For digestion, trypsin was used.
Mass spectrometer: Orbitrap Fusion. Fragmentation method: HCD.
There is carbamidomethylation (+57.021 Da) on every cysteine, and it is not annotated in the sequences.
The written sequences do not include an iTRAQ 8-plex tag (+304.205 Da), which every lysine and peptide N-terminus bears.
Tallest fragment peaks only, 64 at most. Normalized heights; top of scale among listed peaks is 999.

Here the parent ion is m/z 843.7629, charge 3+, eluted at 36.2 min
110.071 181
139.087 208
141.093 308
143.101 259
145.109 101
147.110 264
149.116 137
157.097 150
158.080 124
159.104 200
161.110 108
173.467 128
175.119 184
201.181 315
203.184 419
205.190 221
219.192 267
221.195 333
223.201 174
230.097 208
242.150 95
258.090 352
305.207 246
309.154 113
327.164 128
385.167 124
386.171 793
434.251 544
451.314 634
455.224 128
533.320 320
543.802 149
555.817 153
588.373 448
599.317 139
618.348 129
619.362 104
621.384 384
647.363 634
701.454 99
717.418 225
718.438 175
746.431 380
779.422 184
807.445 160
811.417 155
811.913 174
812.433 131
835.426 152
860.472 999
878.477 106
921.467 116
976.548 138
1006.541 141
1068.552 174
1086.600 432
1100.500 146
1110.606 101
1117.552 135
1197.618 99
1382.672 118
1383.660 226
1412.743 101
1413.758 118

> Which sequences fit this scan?
#1 EVNVNPCPTQPCQLHK - fairly confident, 90%

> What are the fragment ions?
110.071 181 immonium H
139.087 208 unknown
141.093 308 unknown
143.101 259 unknown
145.109 101 unknown
147.110 264 unknown
149.116 137 unknown
157.097 150 unknown
158.080 124 unknown
159.104 200 unknown
161.110 108 unknown
173.467 128 unknown
175.119 184 unknown
201.181 315 unknown
203.184 419 unknown
205.190 221 unknown
219.192 267 unknown
221.195 333 unknown
223.201 174 unknown
230.097 208 unknown
242.150 95 unknown
258.090 352 unknown
305.207 246 unknown
309.154 113 internal PTQ-18
327.164 128 internal PTQ
385.167 124 unknown
386.171 793 unknown
434.251 544 b1
451.314 634 y1
455.224 128 unknown
533.320 320 b2
543.802 149 y6^2
555.817 153 unknown
588.373 448 y2
599.317 139 y7-17^2
618.348 129 unknown
619.362 104 a3
621.384 384 unknown
647.363 634 b3
701.454 99 y3
717.418 225 unknown
718.438 175 a4
746.431 380 b4
779.422 184 unknown
807.445 160 unknown
811.417 155 unknown
811.913 174 unknown
812.433 131 unknown
835.426 152 y11^2
860.472 999 b5
878.477 106 unknown
921.467 116 unknown
976.548 138 unknown
1006.541 141 unknown
1068.552 174 unknown
1086.600 432 y6
1100.500 146 unknown
1110.606 101 unknown
1117.552 135 b7
1197.618 99 y7-17
1382.672 118 unknown
1383.660 226 unknown
1412.743 101 y9
1413.758 118 y9 iso1

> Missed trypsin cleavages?
None present.

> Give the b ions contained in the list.
b1, b2, b3, b4, b5 and b7.